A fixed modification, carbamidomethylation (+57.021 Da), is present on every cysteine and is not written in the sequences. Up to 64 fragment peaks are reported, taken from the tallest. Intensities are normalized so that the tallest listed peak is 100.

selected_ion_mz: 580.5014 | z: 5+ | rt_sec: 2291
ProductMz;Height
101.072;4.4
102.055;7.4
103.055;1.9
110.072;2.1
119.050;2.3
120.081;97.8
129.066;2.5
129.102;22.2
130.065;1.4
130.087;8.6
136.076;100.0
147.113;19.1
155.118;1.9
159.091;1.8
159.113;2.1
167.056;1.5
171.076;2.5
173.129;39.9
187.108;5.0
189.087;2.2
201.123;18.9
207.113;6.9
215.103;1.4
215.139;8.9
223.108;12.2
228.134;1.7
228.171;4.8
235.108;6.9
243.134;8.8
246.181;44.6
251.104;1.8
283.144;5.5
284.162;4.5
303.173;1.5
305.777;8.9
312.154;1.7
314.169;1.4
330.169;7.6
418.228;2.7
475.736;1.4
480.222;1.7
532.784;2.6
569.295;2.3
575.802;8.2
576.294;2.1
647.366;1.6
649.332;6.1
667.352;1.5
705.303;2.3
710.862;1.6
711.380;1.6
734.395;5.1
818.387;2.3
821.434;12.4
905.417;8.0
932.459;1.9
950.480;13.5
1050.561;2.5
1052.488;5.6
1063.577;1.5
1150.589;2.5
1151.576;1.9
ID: GAVDHKLSLESLTSYFSIESSTKGDVK
ID confidence: 0.99
Mods: none
Share of listed intensity explained: 88%
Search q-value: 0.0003
Species: Homo sapiens
Residues whose order the peaks leave open: G1-A2, D4-H5, K6-E10, L12-Y15, T22-K23, G24-D25
Peak annotations: a2 at 101.072 | Imm-E at 102.055 | Imm-H at 110.072 | Imm-F at 120.081 | b2 at 129.066 | y1-H2O at 129.102 | y1-NH3 at 130.087 | Imm-Y at 136.076 | y1 at 147.113 | int(TS-H2O) at 171.076 | int(LS-CO) at 173.129 | int(VD-CO) at 187.108 | int(TS) at 189.087 | int(LS) at 201.123 | int(FS-CO) at 207.113 | int(VD) at 215.103 | int(LT) at 215.139 | int(SY-CO) at 223.108 | b3 at 228.134 | y2-H2O at 228.171 | int(FS) at 235.108 | int(LE) at 243.134 | y2 at 246.181 | int(SY) at 251.104 | y4 at 418.228 | y9++ at 475.736 | b5 at 480.222 | b11++ at 569.295 | y11++ at 575.802 | y6 at 647.366 | y12++ at 649.332 | b13-H2O++ at 667.352 | b14-H2O++ at 710.862 | b14-NH3++ at 711.380 | y7 at 734.395 | y8 at 821.434 | y9-H2O at 932.459 | y9 at 950.480 | b10 at 1050.561 | y10 at 1063.577 | y11 at 1150.589

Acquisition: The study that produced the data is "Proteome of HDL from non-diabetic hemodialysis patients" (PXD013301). Species sampled: Homo sapiens. The study characterises the protein composition of HDL particles isolated from plasma of non-diabetic hemodialysis patients and compares it with HDL from healthy potential kidney donors. Label-free quantification identifies HDL proteins that are more or less abundant in hemodialysis patients. Recorded for this sample: material: HDL from plasma; clinical group: hemodialysis, non-diabetic. Cleavage enzyme: trypsin. Instrument of acquisition: Q Exactive.